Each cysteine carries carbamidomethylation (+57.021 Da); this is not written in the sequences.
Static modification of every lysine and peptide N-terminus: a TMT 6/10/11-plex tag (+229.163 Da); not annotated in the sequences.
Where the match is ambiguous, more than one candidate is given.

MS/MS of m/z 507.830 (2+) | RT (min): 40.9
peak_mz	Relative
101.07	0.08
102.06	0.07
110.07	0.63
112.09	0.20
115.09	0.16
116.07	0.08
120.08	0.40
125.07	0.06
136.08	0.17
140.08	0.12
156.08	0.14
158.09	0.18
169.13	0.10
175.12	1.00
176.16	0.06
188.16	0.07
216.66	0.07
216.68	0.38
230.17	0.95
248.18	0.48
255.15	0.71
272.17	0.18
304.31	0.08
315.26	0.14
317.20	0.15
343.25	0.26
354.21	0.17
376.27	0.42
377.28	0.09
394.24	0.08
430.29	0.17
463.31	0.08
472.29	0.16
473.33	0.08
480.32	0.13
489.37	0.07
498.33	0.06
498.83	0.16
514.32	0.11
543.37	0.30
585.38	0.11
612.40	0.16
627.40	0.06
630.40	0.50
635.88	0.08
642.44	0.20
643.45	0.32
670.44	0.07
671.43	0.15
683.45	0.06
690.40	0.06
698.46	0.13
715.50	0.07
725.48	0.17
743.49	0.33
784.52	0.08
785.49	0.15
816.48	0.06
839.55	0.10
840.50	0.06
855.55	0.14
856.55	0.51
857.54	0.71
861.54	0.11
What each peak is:
175.12  y1
230.17  whole tag
255.15  y2-NH3
630.40  b4
743.49  b5
543.37  b3
112.09  imm. R-NH3
158.09  y1-NH3
272.17  y2
430.29  b2
725.48  b5-H2O
472.29  y4
612.40  b4-H2O
498.83  p-H2O++
317.20  b1
698.46  y6
585.38  y5
Suggested sequence: SLLSLPR (confidence 0.98)
Calculated monoisotopic mass: 1013.6436 Da | Share of listed intensity explained: 41% | Backbone bonds with an ion: 6 of 6 | Precursor neutral mass: 1013.645 Da | Order taken from the database: none

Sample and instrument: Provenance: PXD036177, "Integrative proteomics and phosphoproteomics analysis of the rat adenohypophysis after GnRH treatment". Organism(s): Rattus norvegicus. Conditions of this sample: material: adenohypophysis; multiplexed conditions: negative control and GnRH (gonadorelin) treated. Cleaved with trypsin. Precursors were fragmented using HCD; instrument: Q Exactive HF.